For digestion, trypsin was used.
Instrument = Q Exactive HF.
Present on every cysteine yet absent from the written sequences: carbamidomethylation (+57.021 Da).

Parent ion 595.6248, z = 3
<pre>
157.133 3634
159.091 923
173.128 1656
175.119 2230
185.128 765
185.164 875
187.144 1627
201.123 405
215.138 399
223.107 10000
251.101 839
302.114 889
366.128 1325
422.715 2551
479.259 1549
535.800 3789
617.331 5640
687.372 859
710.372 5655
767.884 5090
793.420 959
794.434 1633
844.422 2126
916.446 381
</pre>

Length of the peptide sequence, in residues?
It contains 14 residues.

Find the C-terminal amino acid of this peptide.
It is arginine (R).

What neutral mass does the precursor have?
M = (m/z − 1.00728) × 3 = 1783.853 Da.

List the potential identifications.
SYDWYLLPAEERSR [0.99]

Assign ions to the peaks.
159.091 -> immonium W | 175.119 -> y1 | 223.107 -> a2 | 251.101 -> b2 | 302.114 -> internal DW | 366.128 -> b3 | 422.715 -> y7(2+) | 479.259 -> y8(2+) | 535.800 -> y9(2+) | 617.331 -> y10(2+) | 710.372 -> y11(2+) | 767.884 -> y12(2+) | 844.422 -> y7

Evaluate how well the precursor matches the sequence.
Theory gives m/z 595.6249; the error is then -0.2 ppm.

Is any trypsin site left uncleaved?
Total missed: 1 (after R12).

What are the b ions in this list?
b2 and b3.

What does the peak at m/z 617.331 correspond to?
Assignment for m/z 617.331: y10(2+), i.e. the last 10 residues (YLLPAEERSR), charge 2+.